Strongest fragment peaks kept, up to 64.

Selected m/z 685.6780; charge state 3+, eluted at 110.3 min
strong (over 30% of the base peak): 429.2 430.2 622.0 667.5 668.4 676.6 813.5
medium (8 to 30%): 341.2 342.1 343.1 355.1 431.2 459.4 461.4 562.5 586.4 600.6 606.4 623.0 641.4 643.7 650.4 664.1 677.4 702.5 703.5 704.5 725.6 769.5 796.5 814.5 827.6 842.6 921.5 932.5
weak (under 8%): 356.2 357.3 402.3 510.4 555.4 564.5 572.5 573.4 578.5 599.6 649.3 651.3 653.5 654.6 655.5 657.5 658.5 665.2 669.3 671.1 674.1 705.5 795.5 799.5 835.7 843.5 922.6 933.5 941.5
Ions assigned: 402.3 is y4 | 459.4 is y5 | 606.4 is y6 | 769.5 is y7 | 932.5 is y8 | 573.4 is y10^2 | 622.0 is y11^2 | 813.5 is b8 | 562.5 is b11^2 | 725.6 is b13^2 | 827.6 is b15^2 | 795.5 is b8-18 | 814.5 is b8 13C | 933.5 is y8 13C
Call: QLGQSEGIPNVYYFGPSAK (confidence 99%)
Mods: none
Calculated mass: 2054.0109 Da
Mass error: +0.6 ppm
Share of listed intensity explained: 30%
Backbone bonds with an ion: 7 of 18
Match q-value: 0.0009
Order not fixed by the main ion series: Q1-I8, N10-V11, P16-K19

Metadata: The specimen is from Magallana gigas. The sample: material: gill mitochondria; extract: phosphoprotein-enriched mitochondrial proteins. Digest: trypsin. Fragmentation technique: CID. Fragment masses are of low resolution, good to about 0.5 m/z.